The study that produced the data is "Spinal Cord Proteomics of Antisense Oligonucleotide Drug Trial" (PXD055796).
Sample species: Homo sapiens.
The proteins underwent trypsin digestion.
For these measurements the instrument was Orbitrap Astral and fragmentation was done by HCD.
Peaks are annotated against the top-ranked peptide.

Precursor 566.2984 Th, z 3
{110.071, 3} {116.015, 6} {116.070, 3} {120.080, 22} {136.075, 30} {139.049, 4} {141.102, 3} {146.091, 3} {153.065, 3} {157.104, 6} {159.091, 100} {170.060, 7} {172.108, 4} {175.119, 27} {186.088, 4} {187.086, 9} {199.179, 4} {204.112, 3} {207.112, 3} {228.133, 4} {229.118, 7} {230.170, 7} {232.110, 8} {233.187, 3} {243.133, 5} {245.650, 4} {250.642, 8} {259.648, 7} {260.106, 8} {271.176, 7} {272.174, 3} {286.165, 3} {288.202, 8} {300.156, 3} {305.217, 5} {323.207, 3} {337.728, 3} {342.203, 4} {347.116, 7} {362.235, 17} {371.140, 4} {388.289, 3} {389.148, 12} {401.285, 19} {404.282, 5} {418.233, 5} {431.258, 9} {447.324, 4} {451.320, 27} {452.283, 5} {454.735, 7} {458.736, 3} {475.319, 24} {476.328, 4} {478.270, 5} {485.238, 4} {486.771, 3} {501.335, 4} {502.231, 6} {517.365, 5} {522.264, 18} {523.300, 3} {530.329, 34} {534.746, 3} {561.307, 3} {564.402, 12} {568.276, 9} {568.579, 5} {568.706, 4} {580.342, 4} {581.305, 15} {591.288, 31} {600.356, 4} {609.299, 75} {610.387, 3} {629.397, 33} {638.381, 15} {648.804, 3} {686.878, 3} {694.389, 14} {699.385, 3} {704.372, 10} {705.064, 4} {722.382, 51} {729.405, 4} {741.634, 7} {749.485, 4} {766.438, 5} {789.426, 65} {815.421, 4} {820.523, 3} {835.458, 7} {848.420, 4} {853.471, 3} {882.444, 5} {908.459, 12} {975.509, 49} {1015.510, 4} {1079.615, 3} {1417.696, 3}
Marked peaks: 175.119 y1 +R, 288.202 y2 +I, 401.285 y3 +L, 530.329 y4 +E, 629.397 y5 +V, 789.426 y6 +C(+57.02), 975.509 y7 +W, 362.235 b1 +(+304.21)-G, 522.264 b2 +C(+57.02), 609.299 b3 +S, 722.382 b4 +L, 908.459 b5 +W, 271.176 y2-NH3, 591.288 b3-H2O, 704.372 b4-H2O, 581.305 a3, 694.389 a4, 229.118 int(VE), 232.110 int(C(+57.02)V-CO), 243.133 int(EL), 260.106 int(C(+57.02)V), 342.203 int(VEL), 347.116 int(WC(+57.02)), 371.140 int(C(+57.02)VE-H2O), 389.148 int(C(+57.02)VE), 502.231 int(C(+57.02)VEL), 159.091 imm W
Putative peptide: (+304.21)-GC(+57.02)SLWC(+57.02)VELIR
Confidence in the match: confident
Other contenders: none
PTMs: a TMTpro tag on the N-terminus, carbamidomethylation on C2 and carbamidomethylation on C6
Monoisotopic mass: 1695.8761 Da
Precursor mass error: -1.6 ppm
Intensity explained: 60%
Bonds covered: 10 of 10
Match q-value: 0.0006
Protein match: Queuosine 5'-phosphate N-glycosylase/hydrolase (QNG1, Q5T6V5)
Location: 280-290
Protein's organism: Homo sapiens
Order not fixed by the main ion series: none